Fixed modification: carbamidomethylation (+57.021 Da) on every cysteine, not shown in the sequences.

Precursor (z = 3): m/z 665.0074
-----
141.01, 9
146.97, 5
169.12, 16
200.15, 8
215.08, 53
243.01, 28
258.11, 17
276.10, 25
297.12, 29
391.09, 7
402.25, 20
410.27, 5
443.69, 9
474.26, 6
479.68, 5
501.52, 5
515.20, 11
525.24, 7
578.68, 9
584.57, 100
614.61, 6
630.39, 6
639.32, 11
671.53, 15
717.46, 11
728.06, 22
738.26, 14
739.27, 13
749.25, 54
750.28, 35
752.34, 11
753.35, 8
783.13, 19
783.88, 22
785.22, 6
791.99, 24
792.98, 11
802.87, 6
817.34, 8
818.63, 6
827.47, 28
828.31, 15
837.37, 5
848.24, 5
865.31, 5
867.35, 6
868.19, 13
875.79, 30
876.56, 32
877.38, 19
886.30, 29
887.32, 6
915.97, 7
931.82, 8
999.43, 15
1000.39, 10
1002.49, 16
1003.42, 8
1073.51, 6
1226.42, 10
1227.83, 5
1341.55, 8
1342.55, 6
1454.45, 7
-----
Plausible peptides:
1) IEPAQLDNILHPNFDEK (confidence 99%)
PTMs: none
Chemical formula: C89H137N23O29
Theoretical neutral mass: 1991.9953 Da
Error: +2.6 ppm
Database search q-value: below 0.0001
From protein: Pyruvate, phosphate dikinase (ppdK, D6GPQ7)
Residues: 367-383
Taxon: Filifactor alocis
Order not shown by the fragments: I1-E2, Q5-D7, N8-I9, P12-F14
Peaks accounted for: 146.97: y1; 215.08: a2; 243.01: b2; 258.11: y2-H2O; 276.10: y2; 391.09: y3; 443.69: y7++; 584.57: y15+++; 671.53: b12++ or y11++; 728.06: y12++ or b13++; 749.25: y6; 791.99: y13++; 827.47: y14++; 875.79: y15++; 886.30: y7; 887.32: y7 isotope; 999.43: y8; 1000.39: y8 isotope; 1226.42: y10; 1341.55: y11 or b12

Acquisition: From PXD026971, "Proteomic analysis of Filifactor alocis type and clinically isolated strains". In terms of species, the sample is from Filifactor alocis. Sample conditions: material: cells; medium: fastidious anaerobe agar; time: 3 days; extract: tryptic digest (PreOmics iST). Digestion of the proteins employed trypsin. Data were collected with HCD fragmentation on Orbitrap Fusion. Low-resolution MS/MS; allow 0.5 m/z on fragment masses.